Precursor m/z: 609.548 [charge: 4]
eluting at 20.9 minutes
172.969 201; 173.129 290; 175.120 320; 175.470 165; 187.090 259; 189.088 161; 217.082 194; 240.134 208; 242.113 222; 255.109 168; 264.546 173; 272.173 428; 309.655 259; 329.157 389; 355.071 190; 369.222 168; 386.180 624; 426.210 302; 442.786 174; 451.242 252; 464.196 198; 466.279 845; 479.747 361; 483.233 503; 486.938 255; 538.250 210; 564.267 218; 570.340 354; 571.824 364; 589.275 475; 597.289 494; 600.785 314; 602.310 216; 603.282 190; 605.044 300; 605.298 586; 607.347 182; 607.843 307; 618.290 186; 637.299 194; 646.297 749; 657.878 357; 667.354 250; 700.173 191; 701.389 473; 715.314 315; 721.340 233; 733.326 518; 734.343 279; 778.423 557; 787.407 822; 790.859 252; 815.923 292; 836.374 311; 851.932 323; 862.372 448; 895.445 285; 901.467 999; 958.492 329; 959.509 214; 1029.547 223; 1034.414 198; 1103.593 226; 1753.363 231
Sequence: [+57.0215]-RGDPYSEGDSTALKPHSNPPPR
Estimated probability: 35%
Other possibilities: RGD[+57.0215]PYSEGDSTALKPHSNPPPR (prob. 20%)
The site of the modification is ambiguous.
Neutral mass: 2434.163 Da
Peak identities (best match):
172.969 201 ?; 173.129 290 ?; 175.120 320 y1; 175.470 165 ?; 187.090 259 ?; 189.088 161 internal-ST; 217.082 194 internal-SE; 240.134 208 ?; 242.113 222 ?; 255.109 168 ?; 264.546 173 ?; 272.173 428 y2; 309.655 259 ?; 329.157 389 ?; 355.071 190 ?; 369.222 168 y3; 386.180 624 b3; 426.210 302 ?; 442.786 174 ?; 451.242 252 y8²⁺; 464.196 198 ?; 466.279 845 y4; 479.747 361 ?; 483.233 503 b4; 486.938 255 ?; 538.250 210 ?; 564.267 218 ?; 570.340 354 ?; 571.824 364 y10²⁺; 589.275 475 ?; 597.289 494 y17³⁺; 600.785 314 ?; 602.310 216 ?; 603.282 190 ?; 605.044 300 prec-H2O⁴⁺; 605.298 586 prec-NH3⁴⁺; 607.347 182 y11²⁺; 607.843 307 ?; 618.290 186 ?; 637.299 194 ?; 646.297 749 b5; 657.878 357 y12²⁺; 667.354 250 y6; 700.173 191 ?; 701.389 473 y13²⁺; 715.314 315 b6-H2O; 721.340 233 ?; 733.326 518 b6; 734.343 279 ?; 778.423 557 ?; 787.407 822 y15²⁺; 790.859 252 ?; 815.923 292 ?; 836.374 311 ?; 851.932 323 y16²⁺; 862.372 448 b7; 895.445 285 y17²⁺; 901.467 999 y8; 958.492 329 ?; 959.509 214 ?; 1029.547 223 y9; 1034.414 198 b9; 1103.593 226 ?; 1753.363 231 ?

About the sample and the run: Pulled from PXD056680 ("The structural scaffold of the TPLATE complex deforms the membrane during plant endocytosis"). organism=Arabidopsis thaliana. The protease used was trypsin.